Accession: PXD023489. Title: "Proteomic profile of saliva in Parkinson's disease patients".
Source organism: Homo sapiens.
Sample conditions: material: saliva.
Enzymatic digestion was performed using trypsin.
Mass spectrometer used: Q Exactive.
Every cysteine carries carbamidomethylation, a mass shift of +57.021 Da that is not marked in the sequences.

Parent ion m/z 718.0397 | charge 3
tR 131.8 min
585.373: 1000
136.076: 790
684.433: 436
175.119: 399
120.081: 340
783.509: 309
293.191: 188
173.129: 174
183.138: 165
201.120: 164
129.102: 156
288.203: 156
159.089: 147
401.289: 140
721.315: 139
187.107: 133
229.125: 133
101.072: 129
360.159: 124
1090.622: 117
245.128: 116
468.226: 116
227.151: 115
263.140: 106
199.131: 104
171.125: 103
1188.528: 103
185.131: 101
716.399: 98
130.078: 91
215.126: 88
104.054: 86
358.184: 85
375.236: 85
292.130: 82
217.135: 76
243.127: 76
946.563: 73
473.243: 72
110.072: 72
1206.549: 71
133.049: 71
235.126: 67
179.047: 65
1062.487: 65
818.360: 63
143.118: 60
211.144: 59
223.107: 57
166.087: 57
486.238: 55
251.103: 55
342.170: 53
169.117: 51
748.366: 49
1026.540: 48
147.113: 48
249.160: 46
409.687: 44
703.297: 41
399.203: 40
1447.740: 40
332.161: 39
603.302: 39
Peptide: LSYQNDPPFGSYVVPITVR
Reliability: confident
Mods: none; Chemical formula: C100H150N24O29; Calculated mass: 2151.1001 Da; Mass error: -1.3 ppm; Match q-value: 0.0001; Protein match: Desmocollin-2 (DSC2, Q02487); Protein positions: 635-653
Fragment ions: imm Q = 101.072 | imm F = 120.081 | imm Y = 136.076 | a2 = 173.129 | y1 = 175.119 | b2 = 201.120 | int(PI) = 211.144 | int(SY-CO) = 223.107 | int(PF) = 245.128 | int(SY) = 251.103 | int(YV) = 263.140 | int(YQ) = 292.130 | y5^2 = 293.191 | y3 = 375.236 | int(PPFG) = 399.203 | int(PPFGS) = 486.238 | y5 = 585.373 | y6 = 684.433 | b6-H2O = 703.297 | y13^2 = 716.399 | b6 = 721.315 | y7 = 783.509 | b7 = 818.360 | y8 = 946.563 | b9 = 1062.487 | y10 = 1090.622 | b11-H2O = 1188.528 | b11 = 1206.549